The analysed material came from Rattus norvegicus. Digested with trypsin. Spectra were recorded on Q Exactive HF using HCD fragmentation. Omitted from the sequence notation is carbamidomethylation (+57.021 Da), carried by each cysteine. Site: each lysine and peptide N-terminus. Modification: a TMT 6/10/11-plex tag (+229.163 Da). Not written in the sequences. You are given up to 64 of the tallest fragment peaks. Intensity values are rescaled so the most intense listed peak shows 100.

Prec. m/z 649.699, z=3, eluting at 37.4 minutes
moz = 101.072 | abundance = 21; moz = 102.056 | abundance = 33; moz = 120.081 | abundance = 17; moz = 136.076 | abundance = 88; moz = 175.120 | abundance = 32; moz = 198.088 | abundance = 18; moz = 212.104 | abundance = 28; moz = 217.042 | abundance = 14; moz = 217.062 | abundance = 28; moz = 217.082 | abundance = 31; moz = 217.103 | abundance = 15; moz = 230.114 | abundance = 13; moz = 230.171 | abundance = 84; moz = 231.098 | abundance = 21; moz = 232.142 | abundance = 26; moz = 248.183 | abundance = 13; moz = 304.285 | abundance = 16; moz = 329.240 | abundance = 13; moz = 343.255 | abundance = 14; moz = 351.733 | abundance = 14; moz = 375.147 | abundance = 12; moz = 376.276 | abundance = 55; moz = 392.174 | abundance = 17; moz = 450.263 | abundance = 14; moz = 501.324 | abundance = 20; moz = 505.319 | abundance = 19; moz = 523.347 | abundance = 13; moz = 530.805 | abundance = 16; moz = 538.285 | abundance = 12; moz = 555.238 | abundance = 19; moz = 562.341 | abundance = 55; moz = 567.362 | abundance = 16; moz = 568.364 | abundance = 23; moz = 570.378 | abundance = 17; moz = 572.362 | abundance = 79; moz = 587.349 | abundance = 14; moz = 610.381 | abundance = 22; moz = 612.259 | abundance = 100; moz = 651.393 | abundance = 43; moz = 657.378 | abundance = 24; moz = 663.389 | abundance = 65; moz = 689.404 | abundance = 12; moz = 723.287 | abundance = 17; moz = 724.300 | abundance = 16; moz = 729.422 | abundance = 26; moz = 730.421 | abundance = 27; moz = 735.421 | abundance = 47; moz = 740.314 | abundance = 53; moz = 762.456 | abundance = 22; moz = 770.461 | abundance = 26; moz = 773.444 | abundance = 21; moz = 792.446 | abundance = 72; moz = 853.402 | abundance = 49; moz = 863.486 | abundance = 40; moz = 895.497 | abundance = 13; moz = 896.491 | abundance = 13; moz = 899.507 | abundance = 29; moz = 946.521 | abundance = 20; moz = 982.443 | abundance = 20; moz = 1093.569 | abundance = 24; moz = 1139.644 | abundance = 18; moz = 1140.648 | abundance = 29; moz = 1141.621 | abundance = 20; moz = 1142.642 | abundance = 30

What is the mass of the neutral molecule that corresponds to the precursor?
1946.075 Da. Working: subtract the proton mass 1.00728 from the m/z, then multiply by 3.

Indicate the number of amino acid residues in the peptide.
It has 15 residues.

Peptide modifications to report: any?
Modifications to report: none.

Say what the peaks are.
{"y1 +K": 376.276, "y2 +E": 505.319, "y3 +G": 562.341, "y4 +T": 663.389, "y5 +V": 762.456, "b1 +L": 343.255, "b4 +QEG": 657.378, "b5 +L": 770.461, "b6 +E": 899.507, "a3": 572.362, "Q immonium": 101.072, "E immonium": 102.056, "cleaved tag": 230.171}

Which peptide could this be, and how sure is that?
LQEGLEAGSAVTGEK (0.99)
Looks chimeric with: LASAYGATELQGYCGR, 3+, precursor 649.33. Ions: y1 175.120, y2 232.142, y3 392.174, b3 501.324, y4 555.238, y5 612.259, b5 735.421, y6 740.314, b6 792.446, y7 853.402, b7 863.486, y8 982.443, b9 1093.569